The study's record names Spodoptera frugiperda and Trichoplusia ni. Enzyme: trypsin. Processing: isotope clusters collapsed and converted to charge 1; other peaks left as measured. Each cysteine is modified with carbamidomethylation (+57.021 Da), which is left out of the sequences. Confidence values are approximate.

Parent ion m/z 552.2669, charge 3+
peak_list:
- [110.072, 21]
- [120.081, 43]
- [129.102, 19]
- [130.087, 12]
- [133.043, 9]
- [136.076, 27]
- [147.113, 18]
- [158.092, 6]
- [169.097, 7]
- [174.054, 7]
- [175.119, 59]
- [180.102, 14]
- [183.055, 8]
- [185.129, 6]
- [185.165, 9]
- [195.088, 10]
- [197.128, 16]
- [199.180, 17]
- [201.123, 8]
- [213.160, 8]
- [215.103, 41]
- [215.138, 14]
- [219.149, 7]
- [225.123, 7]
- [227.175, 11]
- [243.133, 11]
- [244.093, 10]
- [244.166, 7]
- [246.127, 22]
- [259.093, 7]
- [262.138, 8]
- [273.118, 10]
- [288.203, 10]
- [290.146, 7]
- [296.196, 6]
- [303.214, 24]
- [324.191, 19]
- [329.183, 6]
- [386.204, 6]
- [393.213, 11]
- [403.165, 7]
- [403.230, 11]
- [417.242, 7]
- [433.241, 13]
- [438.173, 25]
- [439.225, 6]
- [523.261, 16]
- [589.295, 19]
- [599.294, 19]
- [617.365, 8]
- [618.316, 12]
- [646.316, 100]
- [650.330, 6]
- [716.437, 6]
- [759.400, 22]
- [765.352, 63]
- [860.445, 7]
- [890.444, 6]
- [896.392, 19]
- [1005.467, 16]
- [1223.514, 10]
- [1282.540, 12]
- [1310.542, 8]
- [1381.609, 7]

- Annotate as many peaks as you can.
    110.072 imm H
  158.092 y1-NH3
  175.119 y1
  185.165 int. IV-CO
  195.088 b2
  213.160 int. IV
  215.103 int. VD
  215.138 int. EI-CO
  225.123 int. EI-H2O
  243.133 int. EI
  244.093 int. EN
  273.118 y2-NH3
  290.146 y2
  386.204 y3-NH3
  403.230 y3
  438.173 b4
  589.295 y5
  646.316 y6
  650.330 b6
  759.400 y7
  765.352 b7
  890.444 y8
  896.392 b8
  1005.467 y9

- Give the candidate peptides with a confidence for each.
  1) HGENIVDMLGGEIDR, probability 99%